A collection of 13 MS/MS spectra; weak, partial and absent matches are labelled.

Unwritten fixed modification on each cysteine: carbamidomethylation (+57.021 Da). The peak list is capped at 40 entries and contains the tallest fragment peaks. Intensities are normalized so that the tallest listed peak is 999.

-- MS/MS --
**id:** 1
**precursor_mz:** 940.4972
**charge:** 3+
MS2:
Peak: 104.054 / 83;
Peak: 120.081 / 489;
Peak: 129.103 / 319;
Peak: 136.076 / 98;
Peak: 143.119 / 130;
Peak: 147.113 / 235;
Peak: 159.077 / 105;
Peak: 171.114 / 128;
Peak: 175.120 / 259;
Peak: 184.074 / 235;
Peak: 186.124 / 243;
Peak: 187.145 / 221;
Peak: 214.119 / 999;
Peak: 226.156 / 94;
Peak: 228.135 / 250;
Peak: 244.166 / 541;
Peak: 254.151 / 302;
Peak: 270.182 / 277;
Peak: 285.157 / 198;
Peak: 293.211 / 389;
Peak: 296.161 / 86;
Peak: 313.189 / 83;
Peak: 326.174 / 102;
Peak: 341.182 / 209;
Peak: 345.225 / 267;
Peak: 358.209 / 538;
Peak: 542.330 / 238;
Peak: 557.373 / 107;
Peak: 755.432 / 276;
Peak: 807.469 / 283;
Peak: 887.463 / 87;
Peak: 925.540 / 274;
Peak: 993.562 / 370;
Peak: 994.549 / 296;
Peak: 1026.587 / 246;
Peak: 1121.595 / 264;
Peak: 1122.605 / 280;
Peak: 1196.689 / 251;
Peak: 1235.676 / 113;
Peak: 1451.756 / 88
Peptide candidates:
#1 GTLETLAGFGTDMLN(+0.98)VGLTGLNVALNPK isolated at M+2 [65%]
#2 GTLETLAGFGTDMLNVGLTGLNVALNPK isolated at M+3 [25%]
The 1 Da shift has two readings: isotope or deamidation.
Peak assignments for the first candidate:
147.113,y1 +K
244.166,y2 +P
358.209,y3 +N
542.330,y5 +AL
755.432,y7 +NV
925.540,y9 +GL
1026.587,y10 +T
1196.689,y12 +GL
159.077,b2 +GT
129.103,y1-18
226.156,y2-18
341.182,y3-17
254.151,b3-18
270.182,int(VGL)
285.157,int(GLN)
104.054,M immonium
120.081,F immonium

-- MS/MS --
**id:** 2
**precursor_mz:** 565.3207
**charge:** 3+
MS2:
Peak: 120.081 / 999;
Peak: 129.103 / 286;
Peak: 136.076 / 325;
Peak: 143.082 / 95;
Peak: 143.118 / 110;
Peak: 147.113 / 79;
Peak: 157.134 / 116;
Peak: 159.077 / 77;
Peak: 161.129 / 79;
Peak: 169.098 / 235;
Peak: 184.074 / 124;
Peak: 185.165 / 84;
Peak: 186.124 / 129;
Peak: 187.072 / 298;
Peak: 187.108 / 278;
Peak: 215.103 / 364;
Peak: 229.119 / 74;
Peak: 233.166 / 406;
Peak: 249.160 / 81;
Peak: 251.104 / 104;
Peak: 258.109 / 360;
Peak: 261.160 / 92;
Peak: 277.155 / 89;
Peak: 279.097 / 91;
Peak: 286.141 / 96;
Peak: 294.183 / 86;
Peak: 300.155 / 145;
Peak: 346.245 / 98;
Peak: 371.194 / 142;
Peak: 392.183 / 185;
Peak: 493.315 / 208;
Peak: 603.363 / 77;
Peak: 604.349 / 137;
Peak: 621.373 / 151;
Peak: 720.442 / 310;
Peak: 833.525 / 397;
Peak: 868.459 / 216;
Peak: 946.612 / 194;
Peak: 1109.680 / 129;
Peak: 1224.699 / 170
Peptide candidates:
#1 VDAALDYLLVQFGK(+14.02)K [80%]
#2 VDAALDYLLVQFGKK(+14.02) [5%]
These differ only in where the modification sits.
Peak assignments for the first candidate:
147.113,y1 +K
346.245,y3 +GK(+14.02)
493.315,y4 +F
621.373,y5 +Q
720.442,y6 +V
833.525,y7 +L
946.612,y8 +L
1109.680,y9 +Y
1224.699,y10 +D
215.103,b2 +VD
286.141,b3 +A
129.103,y1-18
604.349,y5-17
187.108,a2
143.082,int(AA)
159.077,int(DA-28)
187.072,int(DA)
229.119,int(LD)
249.160,int(YL-28)
251.104,int(DY-28)
258.109,int(DAA)
277.155,int(YL)
279.097,int(DY)
300.155,int(ALD)
371.194,int(DAAL)
392.183,int(LDY)
120.081,F immonium
136.076,Y immonium

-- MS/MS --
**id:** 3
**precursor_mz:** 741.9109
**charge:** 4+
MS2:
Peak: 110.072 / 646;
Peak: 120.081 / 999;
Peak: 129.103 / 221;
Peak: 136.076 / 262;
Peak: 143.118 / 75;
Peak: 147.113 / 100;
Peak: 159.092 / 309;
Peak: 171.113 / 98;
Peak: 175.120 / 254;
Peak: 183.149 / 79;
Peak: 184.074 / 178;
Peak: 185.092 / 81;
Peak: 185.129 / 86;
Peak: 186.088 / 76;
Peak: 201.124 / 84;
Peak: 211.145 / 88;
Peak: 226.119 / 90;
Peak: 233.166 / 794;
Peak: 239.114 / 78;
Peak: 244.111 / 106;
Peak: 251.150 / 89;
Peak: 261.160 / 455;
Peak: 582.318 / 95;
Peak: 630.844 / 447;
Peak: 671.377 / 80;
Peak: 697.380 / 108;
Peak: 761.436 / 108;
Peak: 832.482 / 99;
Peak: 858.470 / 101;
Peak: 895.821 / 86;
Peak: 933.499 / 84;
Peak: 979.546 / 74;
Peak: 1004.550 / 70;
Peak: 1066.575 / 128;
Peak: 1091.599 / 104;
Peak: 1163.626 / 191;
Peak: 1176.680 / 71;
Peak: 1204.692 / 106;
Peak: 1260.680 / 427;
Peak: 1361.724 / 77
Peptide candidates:
#1 IFLSPLRPGQNAGLHTPPSFASCLLIR isolated at M+2 [85%]
#2 another sequence or form [15%]
Bond coverage: 9 of 26 | Residues the ladder does not order: I1-F2, L3-H15, S22-I26
Peak assignments:
175.120,y1 +R
761.436,y6
832.482,y7 +A
979.546,y8 +F
1066.575,y9 +S
1163.626,y10 +P
582.318,y10^2+
1260.680,y11 +P
630.844,y11^2+
1361.724,y12 +T
261.160,b2 +IF
233.166,a2
143.118,int(GL-28)
171.113,int(GL)
183.149,int(PL-28)
185.092,int(SP)
186.088,int(GQ)
201.124,int(LS)
211.145,int(PL)
239.114,int(HT)
251.150,int(LH)
110.072,H immonium
120.081,F immonium

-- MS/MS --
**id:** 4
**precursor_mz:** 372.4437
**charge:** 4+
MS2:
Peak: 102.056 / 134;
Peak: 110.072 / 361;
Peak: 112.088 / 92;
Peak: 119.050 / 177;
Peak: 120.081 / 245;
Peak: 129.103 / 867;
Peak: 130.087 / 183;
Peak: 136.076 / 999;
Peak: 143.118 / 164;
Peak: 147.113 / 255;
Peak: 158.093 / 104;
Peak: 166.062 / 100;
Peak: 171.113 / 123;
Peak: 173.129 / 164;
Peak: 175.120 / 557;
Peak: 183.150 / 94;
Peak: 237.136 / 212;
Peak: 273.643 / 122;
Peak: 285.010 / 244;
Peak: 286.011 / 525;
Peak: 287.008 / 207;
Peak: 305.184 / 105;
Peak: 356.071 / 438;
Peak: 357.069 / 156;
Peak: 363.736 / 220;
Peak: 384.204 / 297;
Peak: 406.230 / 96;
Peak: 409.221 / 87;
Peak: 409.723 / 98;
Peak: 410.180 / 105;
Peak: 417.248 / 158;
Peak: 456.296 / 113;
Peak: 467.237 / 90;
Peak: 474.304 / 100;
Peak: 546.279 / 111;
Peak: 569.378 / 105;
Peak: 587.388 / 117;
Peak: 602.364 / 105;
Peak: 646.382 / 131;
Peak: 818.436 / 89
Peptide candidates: no peptide assigned

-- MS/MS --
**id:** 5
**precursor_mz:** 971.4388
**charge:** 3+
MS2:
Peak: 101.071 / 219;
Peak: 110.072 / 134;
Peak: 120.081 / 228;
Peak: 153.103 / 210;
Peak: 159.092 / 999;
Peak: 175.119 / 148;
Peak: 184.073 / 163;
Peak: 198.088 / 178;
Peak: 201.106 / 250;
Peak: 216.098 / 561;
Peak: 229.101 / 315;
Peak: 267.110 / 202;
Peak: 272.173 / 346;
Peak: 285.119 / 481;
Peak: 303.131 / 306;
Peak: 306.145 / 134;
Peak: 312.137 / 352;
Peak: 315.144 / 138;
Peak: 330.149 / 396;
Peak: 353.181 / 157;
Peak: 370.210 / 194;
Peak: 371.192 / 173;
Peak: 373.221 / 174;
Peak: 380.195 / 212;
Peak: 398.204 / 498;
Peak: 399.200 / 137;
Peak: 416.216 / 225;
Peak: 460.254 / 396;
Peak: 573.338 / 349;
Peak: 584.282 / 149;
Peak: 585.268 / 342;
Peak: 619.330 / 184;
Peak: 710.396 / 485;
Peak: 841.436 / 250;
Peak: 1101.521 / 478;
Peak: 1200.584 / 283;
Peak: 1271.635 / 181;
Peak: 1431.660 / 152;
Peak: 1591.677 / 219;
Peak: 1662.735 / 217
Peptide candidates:
#1 QSSLWPMTFGLACCAVEMMHLSTPR isolated at M+2 [99%]
Bond coverage: 16 of 24 | Residues the ladder does not order: Q1-S2, W5-L11, E17-M18
Peak assignments:
175.119,y1 +R
272.173,y2 +P
373.221,y3 +T
460.254,y4 +S
573.338,y5 +L
710.396,y6 +H
841.436,y7 +M
1101.521,y9 +EM
1200.584,y10 +V
1271.635,y11 +A
1431.660,y12 +C
1591.677,y13 +C
1662.735,y14 +A
216.098,b2 +QS
303.131,b3 +S
416.216,b4 +L
198.088,b2-18
285.119,b3-18
398.204,b4-18
584.282,b5-18
585.268,b5-17
101.071,a1
201.106,int(PM-28)
229.101,int(PM)
306.145,int(TFG)
312.137,int(PMT-18)
330.149,int(PMT)
110.072,H immonium
120.081,F immonium
159.092,W immonium

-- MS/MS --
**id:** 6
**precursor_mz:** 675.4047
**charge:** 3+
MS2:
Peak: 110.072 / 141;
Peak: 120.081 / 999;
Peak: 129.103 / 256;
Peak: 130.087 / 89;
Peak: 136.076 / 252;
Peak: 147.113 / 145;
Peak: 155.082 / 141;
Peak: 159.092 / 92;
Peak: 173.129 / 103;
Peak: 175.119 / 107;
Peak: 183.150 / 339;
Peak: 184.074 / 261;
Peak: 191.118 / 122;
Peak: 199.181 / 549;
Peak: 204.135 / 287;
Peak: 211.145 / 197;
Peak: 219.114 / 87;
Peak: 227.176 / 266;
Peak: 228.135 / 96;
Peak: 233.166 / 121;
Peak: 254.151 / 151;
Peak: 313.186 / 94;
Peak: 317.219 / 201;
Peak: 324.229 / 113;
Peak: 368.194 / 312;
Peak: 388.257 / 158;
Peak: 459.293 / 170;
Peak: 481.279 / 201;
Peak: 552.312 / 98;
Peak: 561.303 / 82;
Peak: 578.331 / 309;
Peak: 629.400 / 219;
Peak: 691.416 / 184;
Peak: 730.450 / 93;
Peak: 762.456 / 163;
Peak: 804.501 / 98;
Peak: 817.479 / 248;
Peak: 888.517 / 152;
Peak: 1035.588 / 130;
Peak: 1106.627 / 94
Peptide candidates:
#1 ILPLPGVNIAFASTGLAALGK isolated at M+1 [99%]
Bond coverage: 14 of 20 | Residues the ladder does not order: L4-N8, G15-L16
Peak assignments:
147.113,y1 +K
204.135,y2 +G
317.219,y3 +L
388.257,y4 +A
459.293,y5 +A
629.400,y7 +GL
730.450,y8 +T
817.479,y9 +S
888.517,y10 +A
1035.588,y11 +F
1106.627,y12 +A
227.176,b2 +IL
324.229,b3 +P
804.501,b8
129.103,y1-18
130.087,y1-17
199.181,a2
155.082,int(PG)
183.150,int(LP-28)
191.118,int(AF-28)
211.145,int(LP)
219.114,int(AF)
228.135,int(NI)
254.151,int(PGV)
313.186,int(GLAA)
368.194,int(PGVN)
481.279,int(PGVNI)
552.312,int(PGVNIA)
578.331,int(PLPGVN)
120.081,F immonium

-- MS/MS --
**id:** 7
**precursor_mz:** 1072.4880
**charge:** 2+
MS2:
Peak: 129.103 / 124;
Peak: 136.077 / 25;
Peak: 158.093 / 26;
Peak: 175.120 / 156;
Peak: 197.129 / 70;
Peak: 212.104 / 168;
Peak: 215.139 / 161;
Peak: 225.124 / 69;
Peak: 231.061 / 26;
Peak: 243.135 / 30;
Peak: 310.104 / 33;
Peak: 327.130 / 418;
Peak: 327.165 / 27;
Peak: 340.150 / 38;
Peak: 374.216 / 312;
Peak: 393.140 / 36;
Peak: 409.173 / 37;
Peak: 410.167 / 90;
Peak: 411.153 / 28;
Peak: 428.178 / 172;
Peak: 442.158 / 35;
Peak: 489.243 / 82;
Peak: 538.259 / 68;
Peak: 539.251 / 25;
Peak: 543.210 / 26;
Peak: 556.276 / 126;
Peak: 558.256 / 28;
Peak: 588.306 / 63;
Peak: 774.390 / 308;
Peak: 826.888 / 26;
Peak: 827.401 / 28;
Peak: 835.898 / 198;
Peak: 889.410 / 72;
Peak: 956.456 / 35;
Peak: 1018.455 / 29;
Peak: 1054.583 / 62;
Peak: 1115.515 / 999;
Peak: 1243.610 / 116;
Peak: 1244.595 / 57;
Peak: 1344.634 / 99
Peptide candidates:
#1 EIDDPNDTKPEDWVDQAR isolated at M+1 [99%]
Bond coverage: 12 of 17 | Residues the ladder does not order: E1-I2, P5-D7, Q16-A17
Peak assignments:
175.120,y1 +R
374.216,y3 +QA
489.243,y4 +D
588.306,y5 +V
774.390,y6 +W
889.410,y7 +D
1018.455,y8 +E
1115.515,y9 +P
558.256,y9^2+
1243.610,y10 +K
1344.634,y11 +T
835.898,y14^2+ +PND
243.135,b2 +EI
158.093,y1-17
826.888,y14-18^2+
225.124,b2-18
340.150,b3-18
215.139,a2
212.104,int(PN)
231.061,int(DD)
327.130,int(DPN)
428.178,int(PNDT)
442.158,int(DDPN)
556.276,int(PNDTK)

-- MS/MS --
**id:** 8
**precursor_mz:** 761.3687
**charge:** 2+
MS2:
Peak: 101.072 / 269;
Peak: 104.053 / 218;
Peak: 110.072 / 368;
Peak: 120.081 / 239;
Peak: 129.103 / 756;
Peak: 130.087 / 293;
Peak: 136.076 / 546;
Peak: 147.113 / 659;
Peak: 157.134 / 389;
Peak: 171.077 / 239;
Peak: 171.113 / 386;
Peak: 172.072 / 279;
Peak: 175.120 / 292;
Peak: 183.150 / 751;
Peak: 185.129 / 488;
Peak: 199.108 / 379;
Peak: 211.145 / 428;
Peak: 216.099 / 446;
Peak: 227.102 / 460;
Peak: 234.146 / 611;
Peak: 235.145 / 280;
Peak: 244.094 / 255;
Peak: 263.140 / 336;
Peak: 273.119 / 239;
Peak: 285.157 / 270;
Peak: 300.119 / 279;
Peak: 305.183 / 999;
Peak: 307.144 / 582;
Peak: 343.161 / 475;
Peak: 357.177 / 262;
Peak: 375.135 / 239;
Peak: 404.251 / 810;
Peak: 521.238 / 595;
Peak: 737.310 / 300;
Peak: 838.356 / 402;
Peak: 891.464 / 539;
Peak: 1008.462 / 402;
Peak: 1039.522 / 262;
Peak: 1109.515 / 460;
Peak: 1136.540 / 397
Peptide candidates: unidentified

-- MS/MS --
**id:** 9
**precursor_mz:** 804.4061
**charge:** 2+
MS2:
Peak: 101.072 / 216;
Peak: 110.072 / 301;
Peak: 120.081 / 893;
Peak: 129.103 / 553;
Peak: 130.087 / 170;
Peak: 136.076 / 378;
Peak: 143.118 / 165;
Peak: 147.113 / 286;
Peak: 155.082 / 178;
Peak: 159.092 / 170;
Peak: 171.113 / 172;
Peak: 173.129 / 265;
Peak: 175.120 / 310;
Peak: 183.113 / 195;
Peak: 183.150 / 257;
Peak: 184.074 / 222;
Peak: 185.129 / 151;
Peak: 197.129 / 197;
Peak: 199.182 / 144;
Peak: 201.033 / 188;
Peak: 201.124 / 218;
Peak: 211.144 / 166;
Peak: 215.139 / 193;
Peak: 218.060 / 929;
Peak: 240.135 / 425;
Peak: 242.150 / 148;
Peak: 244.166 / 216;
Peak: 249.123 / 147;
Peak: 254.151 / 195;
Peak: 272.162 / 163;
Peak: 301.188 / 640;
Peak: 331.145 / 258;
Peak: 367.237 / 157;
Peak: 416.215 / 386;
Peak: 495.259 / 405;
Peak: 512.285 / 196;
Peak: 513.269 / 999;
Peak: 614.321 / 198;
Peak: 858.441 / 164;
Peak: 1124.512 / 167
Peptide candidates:
#1 GCLFTGLMITPN(+0.98)GPK isolated at M+1 [70%]
#2 another sequence or form [30%]
Peak assignments:
147.113,y1 +K
244.166,y2 +P
301.188,y3 +G
416.215,y4 +N(+0.98)
513.269,y5 +P
614.321,y6 +T
858.441,y8 +MI
218.060,b2 +GC
331.145,b3 +L
129.103,y1-18
130.087,y1-17
143.118,int(GL-28)
155.082,int(GP)
171.113,int(GL)
197.129,int(IT-18)
215.139,int(IT)
249.123,int(FT)
254.151,int(TGL-18)
272.162,int(TGL)
120.081,F immonium

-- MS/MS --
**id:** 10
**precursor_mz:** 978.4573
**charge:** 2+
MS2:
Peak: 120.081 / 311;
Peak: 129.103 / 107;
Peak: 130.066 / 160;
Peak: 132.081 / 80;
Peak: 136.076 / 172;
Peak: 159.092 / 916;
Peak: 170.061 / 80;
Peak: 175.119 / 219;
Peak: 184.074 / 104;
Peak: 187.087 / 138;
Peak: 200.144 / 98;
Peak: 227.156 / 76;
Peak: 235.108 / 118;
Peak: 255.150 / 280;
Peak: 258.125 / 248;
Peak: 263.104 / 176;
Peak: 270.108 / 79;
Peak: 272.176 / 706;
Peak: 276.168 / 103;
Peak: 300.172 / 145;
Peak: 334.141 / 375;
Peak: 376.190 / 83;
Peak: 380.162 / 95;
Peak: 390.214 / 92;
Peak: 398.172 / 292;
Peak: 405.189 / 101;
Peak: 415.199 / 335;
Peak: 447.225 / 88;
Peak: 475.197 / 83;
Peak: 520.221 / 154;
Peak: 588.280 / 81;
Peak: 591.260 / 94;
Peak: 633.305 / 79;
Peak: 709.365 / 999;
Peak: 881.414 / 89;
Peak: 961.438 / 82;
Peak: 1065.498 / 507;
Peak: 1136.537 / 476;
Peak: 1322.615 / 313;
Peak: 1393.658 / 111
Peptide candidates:
#1 WIDFAWASPGDGYVNTR isolated at M+1 [99%]
Bond coverage: 11 of 16 | Residues the ladder does not order: W1-I2, S8-P9, G10-D11, G12-V14
Peak assignments:
175.119,y1 +R
276.168,y2 +T
390.214,y3 +N
709.365,y6 +GYV
881.414,y8 +GD
1065.498,y10 +SP
1136.537,y11 +A
1322.615,y12 +W
1393.658,y13 +A
300.172,b2 +WI
415.199,b3 +D
633.305,b5 +FA
961.438,y9-17
272.176,a2
235.108,int(DF-28)
258.125,int(AW)
263.104,int(DF)
270.108,int(PGD)
334.141,int(DFA)
376.190,int(IDF)
447.225,int(IDFA)
520.221,int(DFAW)
120.081,F immonium
136.076,Y immonium
159.092,W immonium

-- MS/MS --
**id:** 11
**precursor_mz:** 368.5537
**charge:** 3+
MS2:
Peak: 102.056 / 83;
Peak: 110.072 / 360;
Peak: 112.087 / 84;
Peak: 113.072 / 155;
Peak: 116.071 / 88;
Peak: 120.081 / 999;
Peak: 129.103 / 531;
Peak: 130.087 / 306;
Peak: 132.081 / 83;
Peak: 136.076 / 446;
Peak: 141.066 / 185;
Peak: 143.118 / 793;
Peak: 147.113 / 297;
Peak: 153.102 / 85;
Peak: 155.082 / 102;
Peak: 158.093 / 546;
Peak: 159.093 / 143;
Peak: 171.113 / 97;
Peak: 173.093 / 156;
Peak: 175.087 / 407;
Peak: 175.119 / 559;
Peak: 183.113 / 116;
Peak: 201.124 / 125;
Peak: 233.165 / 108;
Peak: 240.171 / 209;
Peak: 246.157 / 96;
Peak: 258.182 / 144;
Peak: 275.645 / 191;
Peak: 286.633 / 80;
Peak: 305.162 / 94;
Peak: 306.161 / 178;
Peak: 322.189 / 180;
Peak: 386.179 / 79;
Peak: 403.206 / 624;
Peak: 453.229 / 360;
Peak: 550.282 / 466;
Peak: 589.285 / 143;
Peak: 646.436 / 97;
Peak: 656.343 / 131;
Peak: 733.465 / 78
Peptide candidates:
#1 AVEASPK(+14.02)FIK [30%]
#2 AVE(+14.02)ASPKFIK [5%]
#3 another sequence or form [65%]
These differ only in where the modification sits.
Peak assignments for the first candidate:
147.113,y1 +K
646.436,y5
733.465,y6 +S
171.113,b2 +AV
129.103,y1-18
130.087,y1-17
153.102,b2-18
143.118,a2
102.056,E immonium
120.081,F immonium

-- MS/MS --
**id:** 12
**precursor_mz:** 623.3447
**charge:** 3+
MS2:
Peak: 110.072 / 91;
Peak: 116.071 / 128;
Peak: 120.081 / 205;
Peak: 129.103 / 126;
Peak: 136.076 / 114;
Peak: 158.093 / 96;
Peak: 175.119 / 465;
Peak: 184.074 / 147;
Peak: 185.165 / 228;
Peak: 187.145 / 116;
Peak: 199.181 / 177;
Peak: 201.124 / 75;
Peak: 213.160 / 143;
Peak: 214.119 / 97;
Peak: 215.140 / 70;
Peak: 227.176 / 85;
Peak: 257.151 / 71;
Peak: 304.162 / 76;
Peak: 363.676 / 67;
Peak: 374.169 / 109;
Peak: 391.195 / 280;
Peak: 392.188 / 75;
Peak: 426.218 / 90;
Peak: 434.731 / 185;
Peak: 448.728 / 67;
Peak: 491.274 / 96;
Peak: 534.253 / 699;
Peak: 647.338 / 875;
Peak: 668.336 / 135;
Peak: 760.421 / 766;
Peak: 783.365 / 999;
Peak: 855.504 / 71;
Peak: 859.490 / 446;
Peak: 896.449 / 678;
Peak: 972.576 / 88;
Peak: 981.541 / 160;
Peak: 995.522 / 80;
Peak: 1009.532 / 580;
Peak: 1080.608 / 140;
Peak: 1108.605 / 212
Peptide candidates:
#1 GPVRE(+14.02)DDILVLLE(+14.02)SER [40%]
#2 GPVR(+14.02)EDDILVLLE(+14.02)SER [30%]
#3 GPVRED(+14.02)DILVLLE(+14.02)SER [15%]
#4 another sequence or form [15%]
These differ only in where the modification sits.
Peak assignments for the first candidate:
175.119,y1 +R
304.162,y2 +E
391.195,y3 +S
534.253,y4 +E(+14.02)
647.338,y5 +L
760.421,y6 +L
859.490,y7 +V
972.576,y8 +L
668.336,b6
783.365,b7 +D
392.188,b7^2+
896.449,b8 +I
448.728,b8^2+
1009.532,b9 +L
1108.605,b10 +V
158.093,y1-17
374.169,y3-17
981.541,a9
1080.608,a10
185.165,int(LV-28)
199.181,int(IL-28)
213.160,int(LV)
227.176,int(IL)
257.151,int(LE(+14.02))

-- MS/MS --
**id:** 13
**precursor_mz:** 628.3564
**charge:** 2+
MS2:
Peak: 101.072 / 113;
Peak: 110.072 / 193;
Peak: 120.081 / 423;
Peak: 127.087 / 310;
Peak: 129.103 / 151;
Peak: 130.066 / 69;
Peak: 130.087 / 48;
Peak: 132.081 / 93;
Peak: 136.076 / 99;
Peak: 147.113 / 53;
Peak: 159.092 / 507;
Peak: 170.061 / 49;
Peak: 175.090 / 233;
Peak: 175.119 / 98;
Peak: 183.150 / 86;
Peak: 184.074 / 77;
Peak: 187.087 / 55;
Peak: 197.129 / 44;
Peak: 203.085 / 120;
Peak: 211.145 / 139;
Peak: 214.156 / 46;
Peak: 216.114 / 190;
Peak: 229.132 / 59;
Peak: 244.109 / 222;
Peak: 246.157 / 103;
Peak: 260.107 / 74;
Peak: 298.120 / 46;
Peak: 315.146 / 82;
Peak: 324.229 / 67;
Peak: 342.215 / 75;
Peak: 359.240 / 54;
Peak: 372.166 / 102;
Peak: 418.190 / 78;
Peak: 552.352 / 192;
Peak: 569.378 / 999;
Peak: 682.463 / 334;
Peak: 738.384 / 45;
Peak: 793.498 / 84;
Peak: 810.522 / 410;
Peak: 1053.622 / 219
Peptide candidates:
#1 AMGWQIPLLGR(+14.02) [65%]
#2 another sequence or form [35%]
Peak assignments:
246.157,y2 +GR(+14.02)
359.240,y3 +L
569.378,y5 +PL
682.463,y6 +I
810.522,y7 +Q
1053.622,y9 +GW
203.085,b2 +AM
260.107,b3 +G
229.132,y2-17
342.215,y3-17
552.352,y5-17
793.498,y7-17
175.090,a2
183.150,int(IP-28)
211.145,int(IP)
216.114,int(GW-28)
244.109,int(GW)
315.146,int(WQ)
324.229,int(IPL)
372.166,int(GWQ)
101.072,Q immonium
159.092,W immonium

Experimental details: In terms of species, the sample is from Neurospora crassa. The sample: strain: FGSC 2489; genotype: wild type; medium: Vogel's salts, pre-grown on 2% sucrose; treatment: cellobiose; dose: 0.5%; time: 2 minute. Enzyme used for proteolysis: trypsin. Acquisition was done on Q Exactive.